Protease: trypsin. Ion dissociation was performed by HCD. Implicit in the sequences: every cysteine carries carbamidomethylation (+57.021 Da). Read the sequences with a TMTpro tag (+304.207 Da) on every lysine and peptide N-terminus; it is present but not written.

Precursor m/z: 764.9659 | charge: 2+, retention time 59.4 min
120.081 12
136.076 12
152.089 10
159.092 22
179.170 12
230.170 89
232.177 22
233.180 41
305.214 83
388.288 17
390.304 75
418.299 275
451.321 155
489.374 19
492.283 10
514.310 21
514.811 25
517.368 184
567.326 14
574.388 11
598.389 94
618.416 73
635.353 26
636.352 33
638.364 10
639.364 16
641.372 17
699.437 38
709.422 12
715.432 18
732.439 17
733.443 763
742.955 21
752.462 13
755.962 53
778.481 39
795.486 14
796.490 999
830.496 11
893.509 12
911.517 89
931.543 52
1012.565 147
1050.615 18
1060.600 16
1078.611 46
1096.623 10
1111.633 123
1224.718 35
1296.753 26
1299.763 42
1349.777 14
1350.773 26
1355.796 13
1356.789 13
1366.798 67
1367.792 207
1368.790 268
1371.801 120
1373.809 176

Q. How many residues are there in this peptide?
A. The peptide has 8 residues.

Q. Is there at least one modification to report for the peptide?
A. The answer is no.

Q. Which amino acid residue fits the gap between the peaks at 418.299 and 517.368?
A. The gap amounts to 99.069; the matching residue is valine (V) at residue mass 99.068.

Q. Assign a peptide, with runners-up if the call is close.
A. LVTDPTFK (very likely)

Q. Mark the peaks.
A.
- y4, 796.490
- b4, 733.443
- b1, 418.299
- b2, 517.368
- y1, 451.321
- y6, 1012.565
- y7, 1111.633
- y2, 598.389
- y5, 911.517
- intact tag, 305.214
- a1, 390.304
- b3, 618.416
- parent-H2O²⁺, 755.962
- b6, 931.543
- b7, 1078.611
- y4-H2O, 778.481
- y3, 699.437
- a2, 489.374
- a7, 1050.615
- b4-H2O, 715.432
- b7-H2O, 1060.600
- F immonium, 120.081
- y5-H2O, 893.509
- b5, 830.496

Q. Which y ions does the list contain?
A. y1, y2, y3, y4, y5, y6 and y7.

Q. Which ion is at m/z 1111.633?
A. It is y7 at m/z 1111.633: the last 7 residues (VTDPTFK), charge 1+.